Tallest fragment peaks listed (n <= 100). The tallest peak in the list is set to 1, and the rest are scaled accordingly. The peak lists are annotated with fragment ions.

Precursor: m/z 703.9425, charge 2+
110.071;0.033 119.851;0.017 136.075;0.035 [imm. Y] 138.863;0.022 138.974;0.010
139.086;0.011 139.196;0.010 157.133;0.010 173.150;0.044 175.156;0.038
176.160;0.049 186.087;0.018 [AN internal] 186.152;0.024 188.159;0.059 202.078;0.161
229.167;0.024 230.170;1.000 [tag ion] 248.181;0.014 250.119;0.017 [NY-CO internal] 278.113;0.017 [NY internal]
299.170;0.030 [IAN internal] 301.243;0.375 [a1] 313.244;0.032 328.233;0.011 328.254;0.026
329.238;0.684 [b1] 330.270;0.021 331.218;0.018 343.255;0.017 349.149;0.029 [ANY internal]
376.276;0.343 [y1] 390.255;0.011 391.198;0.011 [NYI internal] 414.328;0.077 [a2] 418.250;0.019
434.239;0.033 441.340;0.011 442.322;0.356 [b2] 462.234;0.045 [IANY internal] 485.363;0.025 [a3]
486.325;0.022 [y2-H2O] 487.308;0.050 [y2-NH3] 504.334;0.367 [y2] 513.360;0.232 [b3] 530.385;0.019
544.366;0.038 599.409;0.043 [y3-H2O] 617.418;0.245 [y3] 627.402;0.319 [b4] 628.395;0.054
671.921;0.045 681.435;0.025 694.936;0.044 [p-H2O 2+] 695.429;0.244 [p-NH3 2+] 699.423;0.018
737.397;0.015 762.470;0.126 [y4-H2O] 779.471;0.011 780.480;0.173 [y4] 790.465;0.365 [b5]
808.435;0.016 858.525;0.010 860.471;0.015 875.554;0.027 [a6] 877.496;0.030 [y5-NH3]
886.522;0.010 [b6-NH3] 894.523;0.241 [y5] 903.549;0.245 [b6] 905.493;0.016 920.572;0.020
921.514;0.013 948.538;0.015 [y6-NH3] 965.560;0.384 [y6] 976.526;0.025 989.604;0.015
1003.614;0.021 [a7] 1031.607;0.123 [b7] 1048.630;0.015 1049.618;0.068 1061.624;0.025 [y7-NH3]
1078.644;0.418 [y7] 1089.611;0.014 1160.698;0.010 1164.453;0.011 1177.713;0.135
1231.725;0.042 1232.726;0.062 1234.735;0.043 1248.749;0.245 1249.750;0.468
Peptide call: [+229.1629]-VIANYIQK[+229.1629], 99%
Mods: a TMT 6/10/11-plex tag on the N-terminus and a TMT 6/10/11-plex tag on K8; Elemental formula: C60[13C]8H113N13[15N]2O16; Mass error: +0.4 ppm; Explained intensity: 76%; Backbone bonds with an ion: 7 of 7; Order not fixed by the main ion series: none

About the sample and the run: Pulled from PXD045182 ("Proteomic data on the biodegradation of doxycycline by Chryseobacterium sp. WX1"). The sample was sourced from Chryseobacterium sp. P567. Conditions of this sample: strain: WX1; material: cells; time: 24 h; medium: doxycycline degradation medium. The digestion used trypsin. Which instrument and fragmentation? Orbitrap Exploris 480 and HCD.